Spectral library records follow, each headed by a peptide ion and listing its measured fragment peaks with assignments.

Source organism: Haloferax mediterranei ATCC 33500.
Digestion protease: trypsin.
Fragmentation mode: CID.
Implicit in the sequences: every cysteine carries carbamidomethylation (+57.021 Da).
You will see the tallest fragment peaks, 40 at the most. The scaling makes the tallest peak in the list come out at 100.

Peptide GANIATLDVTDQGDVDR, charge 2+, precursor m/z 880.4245
87.055 : 100% imm N
133.086 : 33%
158.964 : 34%
169.096 : 29%
183.112 : 37%
243.110 : 69% b3
268.167 : 26%
290.134 : 25%
328.199 : 83% a4
356.192 : 90% b4
389.200 : 25%
399.260 : 30% internal IATL
410.205 : 75% b5-NH3
427.222 : 43% b5
521.544 : 35%
528.270 : 48% b6
561.239 : 23%
569.748 : 26%
581.262 : 36%
597.336 : 27%
641.358 : 25% b7
683.669 : 23%
689.321 : 25% y6
696.324 : 31%
769.310 : 37%
804.346 : 31% y7
820.404 : 30%
825.956 : 43%
855.441 : 33% b9
858.359 : 29%
862.927 : 30%
863.395 : 44%
871.416 : 50% p-H2O++
905.401 : 59% y8
1119.479 : 69% y10
1232.564 : 45% y11
1233.547 : 39%
1333.613 : 71% y12
1334.596 : 40%
1404.653 : 61% y13
ID confidence: near certain

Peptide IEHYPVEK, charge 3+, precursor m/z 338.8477
72.080 : 23% imm V
74.057 : 13%
84.080 : 26% imm K-NH3
84.959 : 11%
86.095 : 100% imm L/I
91.052 : 14%
95.058 : 13%
110.071 : 13% imm H
127.071 : 16%
129.102 : 48% y1-H2O
136.073 : 39% imm Y
147.113 : 53% y1
166.058 : 21%
202.117 : 12%
236.637 : 12% y4++
244.132 : 15%
249.096 : 33%
251.359 : 9%
263.997 : 12%
295.103 : 23%
302.882 : 21%
303.398 : 23%
303.749 : 23%
309.111 : 10%
326.172 : 10% internal PVE
353.836 : 20%
357.681 : 16%
375.225 : 11% y3
380.197 : 17% b3
384.581 : 11%
409.769 : 14%
430.174 : 12% internal EHY
431.166 : 10%
451.223 : 32% y7++
452.238 : 12%
453.185 : 12%
472.278 : 11% y4
481.211 : 9%
481.828 : 13%
635.314 : 13%
ID confidence: near certain

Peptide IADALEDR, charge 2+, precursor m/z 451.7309
72.078 : 7%
86.096 : 61% imm L/I
86.539 : 5%
115.087 : 7%
116.919 : 8%
157.130 : 18%
159.104 : 7%
168.098 : 7%
185.127 : 83% b2
186.133 : 7%
193.118 : 10%
227.066 : 6%
264.626 : 10%
273.124 : 6% y2-NH3
295.901 : 6%
300.150 : 8% b3
301.150 : 12%
329.587 : 11%
343.192 : 7%
346.108 : 8%
357.085 : 18%
371.160 : 13%
371.189 : 9% b4
391.198 : 43%
395.186 : 10% y7++
406.004 : 8%
419.187 : 17% y3
436.198 : 22%
440.857 : 18%
442.140 : 7%
442.690 : 12%
443.226 : 8% p-NH3++
484.282 : 9% b5
486.222 : 8%
532.274 : 7% y4
603.308 : 8% y5
604.285 : 6%
701.342 : 7%
718.337 : 100% y6
789.368 : 30% y7
ID confidence: near certain